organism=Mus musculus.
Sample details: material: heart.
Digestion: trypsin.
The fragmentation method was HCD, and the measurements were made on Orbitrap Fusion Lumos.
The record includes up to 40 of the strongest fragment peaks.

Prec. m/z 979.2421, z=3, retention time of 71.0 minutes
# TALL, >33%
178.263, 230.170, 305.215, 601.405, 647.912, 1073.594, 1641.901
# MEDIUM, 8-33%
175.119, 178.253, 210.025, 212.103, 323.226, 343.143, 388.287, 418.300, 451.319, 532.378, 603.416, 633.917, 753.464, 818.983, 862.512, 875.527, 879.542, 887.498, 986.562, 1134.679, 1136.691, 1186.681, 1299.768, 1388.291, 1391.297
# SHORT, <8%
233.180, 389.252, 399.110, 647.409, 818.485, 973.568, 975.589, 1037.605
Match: [TMTpro]-KVAGMAK[TMTpro]PNMIISVNGDLVTIR - possible, 55%; or K[TMTpro]VAGMAK[TMTpro]PNMIISVNGDLVTIR - possible, 45%
These differ only in where the modification sits.
From protein: Fatty acid-binding protein, adipocyte (Fabp4, P04117) | Residues: 32-53 | Measured neutral mass: 2934.704 Da
Fragment assignments for the leading candidate: 175.119 [y1] | 212.103 [internal-PN] | 305.215 [tag ion] | 343.143 [internal-PNM] | 389.252 [y3] | 532.378 [b2] | 601.405 [y5] | 603.416 [b3] | 647.912 [b7^2+] | 753.464 [b9^2+] | 818.983 [b10^2+] | 862.512 [b6] | 875.527 [b11^2+] | 887.498 [y8] | 973.568 [parent-17^3+] | 975.589 [b13^2+] | 986.562 [y9] | 1037.605 [y16^2+] | 1073.594 [y10] | 1186.681 [y11] | 1299.768 [y12] | 1641.901 [y15]